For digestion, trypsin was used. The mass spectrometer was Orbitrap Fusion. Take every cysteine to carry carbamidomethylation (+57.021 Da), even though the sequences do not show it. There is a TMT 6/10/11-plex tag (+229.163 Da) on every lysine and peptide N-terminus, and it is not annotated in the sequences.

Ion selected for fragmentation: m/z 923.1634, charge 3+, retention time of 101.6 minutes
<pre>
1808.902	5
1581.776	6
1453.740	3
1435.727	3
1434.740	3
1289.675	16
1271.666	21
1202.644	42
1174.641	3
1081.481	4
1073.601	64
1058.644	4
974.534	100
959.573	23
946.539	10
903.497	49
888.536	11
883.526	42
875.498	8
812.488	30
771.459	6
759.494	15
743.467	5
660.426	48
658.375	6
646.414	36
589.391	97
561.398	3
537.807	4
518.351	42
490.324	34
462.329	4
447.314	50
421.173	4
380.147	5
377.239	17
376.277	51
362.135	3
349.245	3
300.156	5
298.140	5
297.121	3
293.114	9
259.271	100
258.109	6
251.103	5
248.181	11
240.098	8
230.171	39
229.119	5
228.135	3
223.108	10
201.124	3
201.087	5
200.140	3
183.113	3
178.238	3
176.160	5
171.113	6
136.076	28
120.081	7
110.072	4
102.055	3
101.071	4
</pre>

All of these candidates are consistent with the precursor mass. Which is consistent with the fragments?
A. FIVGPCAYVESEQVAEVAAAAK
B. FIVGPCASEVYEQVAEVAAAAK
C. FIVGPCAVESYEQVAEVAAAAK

Answer: C (FIVGPCAVESYEQVAEVAAAAK).

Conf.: confident, 99%
Peak identities:
imm. Q	101.071
imm. E	102.055
imm. F	120.081
imm. Y	136.076
AV internal	171.113
QV-CO internal	200.140
AE internal	201.087
VE-CO internal	201.124
SY-CO internal	223.108
QV internal	228.135
VE internal	229.119
intact tag	230.171
EQ-H2O internal	240.098
SY internal	251.103
EQ internal	258.109
YE internal	293.114
AVE internal	300.156
a1	349.245
ESY-H2O internal	362.135
y1	376.277
b1	377.239
ESY internal	380.147
YEQ internal	421.173
y2	447.314
a2	462.329
b2	490.324
y3	518.351
a3	561.398
b3	589.391
b4	646.414
y11++	658.375
y5	660.426
b5	743.467
y6	759.494
a6	875.498
y7	888.536
b6	903.497
a7	946.539
y8	959.573
b7	974.534
y9	1058.644
b8	1073.601
b9	1202.644
b10-H2O	1271.666
b10	1289.675
b11-H2O	1434.740
b12	1581.776
b14	1808.902